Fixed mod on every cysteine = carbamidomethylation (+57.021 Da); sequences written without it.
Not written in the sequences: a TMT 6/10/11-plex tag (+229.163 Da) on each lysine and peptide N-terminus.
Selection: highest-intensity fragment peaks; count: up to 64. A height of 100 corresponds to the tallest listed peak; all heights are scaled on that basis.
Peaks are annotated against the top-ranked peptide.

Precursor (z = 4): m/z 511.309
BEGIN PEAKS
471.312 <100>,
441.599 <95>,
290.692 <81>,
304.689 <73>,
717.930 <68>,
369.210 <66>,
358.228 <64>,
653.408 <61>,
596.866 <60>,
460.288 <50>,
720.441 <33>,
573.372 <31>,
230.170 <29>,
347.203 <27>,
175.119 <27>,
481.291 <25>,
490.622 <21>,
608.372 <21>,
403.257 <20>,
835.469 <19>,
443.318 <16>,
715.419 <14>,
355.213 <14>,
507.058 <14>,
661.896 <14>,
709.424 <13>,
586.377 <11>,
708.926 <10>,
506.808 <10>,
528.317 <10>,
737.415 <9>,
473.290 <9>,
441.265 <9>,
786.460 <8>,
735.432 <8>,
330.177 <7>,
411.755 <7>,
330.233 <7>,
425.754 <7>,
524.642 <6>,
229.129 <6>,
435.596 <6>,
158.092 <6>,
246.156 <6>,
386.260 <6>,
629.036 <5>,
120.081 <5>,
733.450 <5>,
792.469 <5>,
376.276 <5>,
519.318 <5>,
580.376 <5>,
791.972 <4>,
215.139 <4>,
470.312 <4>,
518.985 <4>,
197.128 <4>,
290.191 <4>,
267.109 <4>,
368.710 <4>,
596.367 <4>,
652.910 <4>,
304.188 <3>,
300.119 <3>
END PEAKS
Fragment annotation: 175.12 y1; 246.16 y2; 347.20 y3; 460.29 y4; 573.37 y5; 720.44 y6; 835.47 y7; 596.87 y8++; 653.41 y9++; 717.93 y10++; 786.46 y11++; 524.64 y11+++; 358.23 b1; 471.31 b2; 608.37 b3; 304.69 b3++; 737.42 b4; 369.21 b4++; 425.75 b5++; 403.26 b6+++; 661.90 b7++; 441.60 b7+++; 735.43 b8++; 490.62 b8+++; 791.97 b9++; 528.32 b9+++; 158.09 y1-NH3; 229.13 y2-NH3; 330.18 y3-NH3; 708.93 y10-H2O++; 330.23 a1; 443.32 a2; 580.38 a3; 709.42 a4; 506.81 parent-H2O++++; 507.06 parent-NH3++++; 197.13 int LT-H2O; 215.14 int LT; 267.11 int HE; 473.29 int KD; 586.38 int IKD; 715.42 int EIKD; 733.45 int IKDF; 120.08 immonium F; 230.17 intact tag; 792.47 b9++ isotope
Proposed peptide: QIHEIKDFLLTAR - firm, 99%
Calculated monoisotopic mass: 2041.2090 Da
Cleavages seen: 12 of 12
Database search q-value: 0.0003
Stretches of unproven order: none

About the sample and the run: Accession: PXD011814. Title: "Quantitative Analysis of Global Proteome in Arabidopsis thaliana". Sample origin: Arabidopsis thaliana. Conditions of this sample: material: seedling. The protease used was trypsin. Mass spectrometer: Q Exactive. Fragmentation method: HCD.